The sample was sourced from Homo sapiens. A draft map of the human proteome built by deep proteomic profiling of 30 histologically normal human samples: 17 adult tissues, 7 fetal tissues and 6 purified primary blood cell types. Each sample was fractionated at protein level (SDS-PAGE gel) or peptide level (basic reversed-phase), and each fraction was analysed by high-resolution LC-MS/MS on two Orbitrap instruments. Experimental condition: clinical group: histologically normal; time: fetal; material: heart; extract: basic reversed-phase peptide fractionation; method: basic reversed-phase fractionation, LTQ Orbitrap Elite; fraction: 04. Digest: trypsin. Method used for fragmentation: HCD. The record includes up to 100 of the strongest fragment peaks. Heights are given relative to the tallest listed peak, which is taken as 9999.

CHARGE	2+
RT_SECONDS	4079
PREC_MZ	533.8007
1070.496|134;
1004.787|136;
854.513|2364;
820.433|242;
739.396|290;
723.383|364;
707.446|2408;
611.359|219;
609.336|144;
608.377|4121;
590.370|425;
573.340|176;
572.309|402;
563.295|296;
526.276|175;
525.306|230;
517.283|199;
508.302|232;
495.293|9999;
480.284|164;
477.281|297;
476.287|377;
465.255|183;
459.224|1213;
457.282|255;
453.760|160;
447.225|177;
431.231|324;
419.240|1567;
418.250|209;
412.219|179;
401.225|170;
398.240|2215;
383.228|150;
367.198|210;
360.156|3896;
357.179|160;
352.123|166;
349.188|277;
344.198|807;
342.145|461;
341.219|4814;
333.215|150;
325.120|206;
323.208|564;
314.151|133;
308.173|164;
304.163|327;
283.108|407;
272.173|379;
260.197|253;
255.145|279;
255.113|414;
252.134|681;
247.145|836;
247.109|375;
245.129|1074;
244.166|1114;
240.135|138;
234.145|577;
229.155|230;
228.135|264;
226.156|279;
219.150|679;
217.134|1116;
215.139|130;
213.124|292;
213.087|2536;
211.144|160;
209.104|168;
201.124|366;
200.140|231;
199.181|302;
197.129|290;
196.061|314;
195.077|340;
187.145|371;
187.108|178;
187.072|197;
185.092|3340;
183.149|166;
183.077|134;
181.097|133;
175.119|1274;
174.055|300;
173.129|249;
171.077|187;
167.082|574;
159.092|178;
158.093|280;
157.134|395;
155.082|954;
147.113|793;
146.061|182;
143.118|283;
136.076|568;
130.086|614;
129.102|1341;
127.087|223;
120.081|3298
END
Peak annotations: 147.11 y1 +K; 244.17 y2 +P; 341.22 y3 +P; 398.24 y4 +G; 495.29 y5 +P; 608.38 y6 +L; 707.45 y7 +V; 854.51 y8 +F; 476.29 y9++ +P; 213.09 b2 +N(+0.98)P; 360.16 b3 +F; 459.22 b4 +V; 572.31 b5 +L; 129.10 y1-H2O; 130.09 y1-NH3; 226.16 y2-H2O; 323.21 y3-H2O; 195.08 b2-H2O; 196.06 b2-NH3; 342.15 b3-H2O; 185.09 a2; 431.23 a4; 127.09 int PG-CO; 155.08 int PG; 183.15 int LP-CO; 211.14 int LP; 217.13 int PF-CO; 219.15 int FV-CO; 245.13 int PF; 247.15 int FV; 252.13 int PGP; 344.20 int PFV; 349.19 int PGPP; 457.28 int PFVL; 611.36 int PFVLPG; 120.08 immonium F
Peptide candidates:
1. N(+0.98)PFVLPGPPK (prob. 99%)
Modifications: deamidation on N1; Intensity explained: 75%; Protein's organism: Homo sapiens; Residues the ladder does not order: none